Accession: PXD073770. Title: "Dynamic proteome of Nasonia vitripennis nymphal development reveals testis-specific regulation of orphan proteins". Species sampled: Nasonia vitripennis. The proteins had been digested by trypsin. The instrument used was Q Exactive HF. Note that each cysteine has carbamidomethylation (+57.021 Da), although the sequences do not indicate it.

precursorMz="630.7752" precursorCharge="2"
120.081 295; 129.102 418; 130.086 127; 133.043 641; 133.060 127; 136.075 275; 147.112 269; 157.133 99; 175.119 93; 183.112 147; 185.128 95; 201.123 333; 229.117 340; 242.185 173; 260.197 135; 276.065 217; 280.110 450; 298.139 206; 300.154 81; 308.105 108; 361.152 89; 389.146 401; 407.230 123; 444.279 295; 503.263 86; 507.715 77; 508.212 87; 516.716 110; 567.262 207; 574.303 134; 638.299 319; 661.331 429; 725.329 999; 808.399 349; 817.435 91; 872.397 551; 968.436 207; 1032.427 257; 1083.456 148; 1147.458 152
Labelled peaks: 147.11 (y1 +K) | 260.20 (y2 +L) | 407.23 (y3 +M(ox)) | 567.26 (y4 +C) | 638.30 (y5 +A) | 725.33 (y6 +S) | 872.40 (y7 +F) | 1032.43 (y8 +C) | 516.72 (y8++) | 1147.46 (y9 +D) | 229.12 (b2 +LD) | 389.15 (b3 +C) | 129.10 (y1-H2O) | 130.09 (y1-NH3) | 242.19 (y2-H2O) | 503.26 (y4-CH4SO) | 574.30 (y5-CH4SO) | 661.33 (y6-CH4SO) | 808.40 (y7-CH4SO) | 968.44 (y8-CH4SO) | 507.72 (y8-H2O++) | 1083.46 (y9-CH4SO) | 201.12 (a2) | 361.15 (a3) | 276.07 (int DC) | 280.11 (int CF-CO) | 308.11 (int CF) | 120.08 (F immonium) | 133.04 (C(cam) immonium) | 508.21 (y8-H2O++ isotope)
Possible identities:
1. LDCFSACM(ox)LK [99%]
Modified residues: oxidation on M8 | Molecular formula: C52H85N13O17S3 | Calculated monoisotopic mass: 1259.5349 Da | Matched intensity: 85% | Bond coverage: 9 of 9 | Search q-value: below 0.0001 | Species: Nasonia vitripennis | Order not shown by the fragments: none